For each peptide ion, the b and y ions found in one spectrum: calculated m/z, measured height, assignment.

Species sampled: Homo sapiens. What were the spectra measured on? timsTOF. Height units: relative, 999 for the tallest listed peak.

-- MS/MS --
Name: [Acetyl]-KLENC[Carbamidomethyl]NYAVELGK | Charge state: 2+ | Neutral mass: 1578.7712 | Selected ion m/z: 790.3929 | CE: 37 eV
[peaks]
204.13:187 = y(2)
284.20:460 = b(2)
317.22:399 = y(3)
413.24:302 = b(3)
446.26:999 = y(4)
545.33:190 = y(5)
616.37:370 = y(6)
687.31:180 = b(5)
779.43:413 = y(7)
801.36:327 = b(6)
893.47:216 = y(8)
964.42:151 = b(7)
1035.46:241 = b(8)
1053.50:165 = y(9)
1134.52:133 = b(9)
1167.55:223 = y(10)
1263.57:144 = b(10)
1296.59:309 = y(11)
1376.65:126 = b(11)

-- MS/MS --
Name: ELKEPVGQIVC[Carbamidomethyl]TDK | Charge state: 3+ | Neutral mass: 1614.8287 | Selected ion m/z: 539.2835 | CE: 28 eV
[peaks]
262.14:251 = y(2)
432.22:992 = y(7)²⁺
460.73:999 = y(8)²⁺
500.27:496 = b(4)
510.26:316 = y(9)²⁺
523.22:855 = y(4)
558.79:920 = y(10)²⁺
597.32:388 = b(5)
622.29:510 = y(5)
623.31:388 = y(11)²⁺
687.36:783 = y(12)²⁺
696.39:439 = b(6)
735.37:402 = b(13)²⁺
735.37:359 = y(6)
863.43:359 = y(7)
881.47:704 = b(8)
920.45:676 = y(8)

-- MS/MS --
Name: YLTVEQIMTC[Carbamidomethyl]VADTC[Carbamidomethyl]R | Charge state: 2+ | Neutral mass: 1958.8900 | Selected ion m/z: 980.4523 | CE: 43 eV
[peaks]
277.15:440 = b(2)
335.15:999 = y(2)
378.20:478 = b(3)
436.20:689 = y(3)
477.27:670 = b(4)
551.22:919 = y(4)
606.31:422 = b(5)
622.26:310 = y(5)
721.33:682 = y(6)
734.37:428 = b(6)
847.46:739 = b(7)
881.36:739 = y(7)
978.50:589 = b(8)
982.41:769 = y(8)
1079.54:329 = b(9)
1113.45:478 = y(9)
1226.53:186 = y(10)
1239.57:304 = b(10)
1338.64:385 = b(11)
1354.59:192 = y(11)
1409.68:186 = b(12)
1483.63:335 = y(12)
1524.71:354 = b(13)
1582.70:422 = y(13)

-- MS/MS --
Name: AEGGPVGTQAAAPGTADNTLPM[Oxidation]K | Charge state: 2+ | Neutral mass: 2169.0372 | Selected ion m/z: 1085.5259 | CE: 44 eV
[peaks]
504.29:999 = y(4)
797.38:275 = b(9)
1010.49:724 = b(12)
1063.51:682 = y(10)
1373.67:475 = y(14)

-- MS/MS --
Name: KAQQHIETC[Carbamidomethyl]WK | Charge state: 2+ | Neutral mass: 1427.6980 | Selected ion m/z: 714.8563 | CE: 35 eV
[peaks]
333.19:472 = y(2)
493.22:999 = y(3)
593.32:689 = b(5)
594.27:354 = y(4)
706.40:602 = b(6)
723.31:633 = y(5)
835.44:521 = b(7)
836.40:279 = y(6)
936.49:285 = b(8)
973.46:304 = y(7)
1101.51:453 = y(8)
1229.57:230 = y(9)

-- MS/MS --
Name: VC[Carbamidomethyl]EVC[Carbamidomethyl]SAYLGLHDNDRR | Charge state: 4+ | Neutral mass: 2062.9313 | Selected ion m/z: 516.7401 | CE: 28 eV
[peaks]
331.22:161 = y(2)
389.15:135 = b(3)
406.69:189 = y(6)²⁺
463.23:147 = y(7)²⁺
488.22:192 = b(4)
491.74:646 = y(8)²⁺
548.29:327 = y(9)²⁺
560.29:82 = y(4)
629.82:999 = y(10)²⁺
648.25:100 = b(5)
665.34:323 = y(11)²⁺
675.32:77 = y(5)
708.85:357 = y(12)²⁺
735.28:155 = b(6)
788.87:215 = y(13)²⁺
806.32:96 = b(7)
812.38:80 = y(6)
838.40:50 = y(14)²⁺
945.42:42 = b(16)²⁺
969.38:54 = b(8)
982.48:46 = y(8)

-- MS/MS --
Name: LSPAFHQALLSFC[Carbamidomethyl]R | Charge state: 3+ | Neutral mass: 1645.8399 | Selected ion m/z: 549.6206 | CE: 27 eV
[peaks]
482.22:621 = y(3)
483.26:999 = b(9)²⁺
566.29:962 = y(9)²⁺
569.25:666 = y(4)
675.34:859 = y(11)²⁺
682.33:733 = y(5)
723.87:792 = y(12)²⁺
767.39:696 = y(13)²⁺
866.46:977 = y(7)
994.51:607 = y(8)
1131.57:466 = y(9)

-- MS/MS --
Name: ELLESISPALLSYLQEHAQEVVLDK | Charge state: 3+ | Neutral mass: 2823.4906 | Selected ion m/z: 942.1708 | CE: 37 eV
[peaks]
243.13:478 = b(2)
356.22:605 = b(3)
485.26:978 = b(4)
572.29:809 = b(5)
685.38:471 = b(6)
772.41:577 = b(7)
829.92:640 = y(14)²⁺
943.01:999 = y(16)²⁺
978.53:457 = y(17)²⁺
1027.05:767 = y(18)²⁺
1062.05:338 = b(19)²⁺
1070.57:731 = y(19)²⁺
1127.11:542 = y(20)²⁺
1170.63:528 = y(21)²⁺
1235.15:471 = y(22)²⁺
1291.69:556 = y(23)²⁺
1295.66:485 = y(11)
1408.74:338 = y(12)

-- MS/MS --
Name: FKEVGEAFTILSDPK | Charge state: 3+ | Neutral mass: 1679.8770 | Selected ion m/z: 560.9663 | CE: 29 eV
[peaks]
244.17:769 = y(2)
359.19:196 = y(3)
405.21:205 = b(3)
446.22:230 = y(4)
454.73:226 = b(8)²⁺
504.28:142 = b(4)
505.25:660 = b(9)²⁺
559.31:999 = y(5)
561.30:360 = b(5)
589.31:259 = y(11)²⁺
672.39:623 = y(6)
690.35:472 = b(6)
761.38:823 = b(7)
767.41:284 = y(14)²⁺
773.44:778 = y(7)
908.45:435 = b(8)
991.55:209 = y(9)
1009.50:176 = b(9)
1122.58:226 = b(10)

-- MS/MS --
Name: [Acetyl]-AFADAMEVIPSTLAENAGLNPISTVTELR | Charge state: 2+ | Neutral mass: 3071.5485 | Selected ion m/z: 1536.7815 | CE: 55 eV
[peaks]
288.20:837 = y(2)
417.25:999 = y(3)
518.22:598 = b(5)
617.36:282 = y(5)
649.27:265 = b(6)
778.31:401 = b(7)
805.44:879 = y(7)
877.38:529 = b(8)
990.46:854 = b(9)
1015.58:819 = y(9)
1129.62:444 = y(10)
1174.54:290 = b(11)
1299.73:470 = y(12)
1370.76:580 = y(13)
1459.71:563 = b(14)

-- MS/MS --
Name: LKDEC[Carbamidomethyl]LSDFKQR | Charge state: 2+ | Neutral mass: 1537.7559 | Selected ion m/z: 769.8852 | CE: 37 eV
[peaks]
242.19:954 = b(2)
486.26:846 = b(4)
646.29:540 = b(5)
893.48:999 = y(7)
1053.51:504 = y(8)
1297.58:594 = y(10)

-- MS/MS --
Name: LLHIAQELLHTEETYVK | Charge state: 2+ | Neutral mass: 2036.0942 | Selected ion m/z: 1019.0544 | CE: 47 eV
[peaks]
409.24:881 = y(3)
477.32:787 = b(4)
510.29:999 = y(4)
548.36:776 = b(5)
676.41:400 = b(6)
805.46:670 = b(7)
869.43:928 = y(7)
1031.62:482 = b(9)
1119.57:799 = y(9)
1489.75:588 = y(12)

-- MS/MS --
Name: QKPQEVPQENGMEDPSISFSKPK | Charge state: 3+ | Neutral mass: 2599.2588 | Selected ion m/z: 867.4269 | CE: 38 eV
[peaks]
372.26:211 = y(3)
459.29:440 = y(4)
495.78:999 = y(9)²⁺
618.30:596 = b(11)²⁺
683.34:565 = y(12)²⁺
683.82:819 = b(12)²⁺
710.38:416 = b(6)
711.85:465 = y(13)²⁺
748.35:720 = b(13)²⁺
805.86:571 = b(14)²⁺
935.49:515 = b(8)
990.56:440 = y(9)
1064.54:366 = b(9)
1105.59:236 = y(10)
1172.56:440 = y(21)²⁺
1234.63:304 = y(11)
1235.60:273 = b(11)
1366.64:168 = b(12)
1422.69:130 = y(13)
1610.71:199 = b(14)

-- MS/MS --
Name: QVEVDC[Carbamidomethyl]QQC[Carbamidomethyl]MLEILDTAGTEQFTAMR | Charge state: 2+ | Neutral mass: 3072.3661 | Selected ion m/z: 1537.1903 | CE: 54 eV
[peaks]
357.18:894 = b(3)
377.20:999 = y(3)
478.24:556 = y(4)
571.27:491 = b(5)
753.37:717 = y(6)
1040.48:419 = y(9)
1440.68:218 = y(13)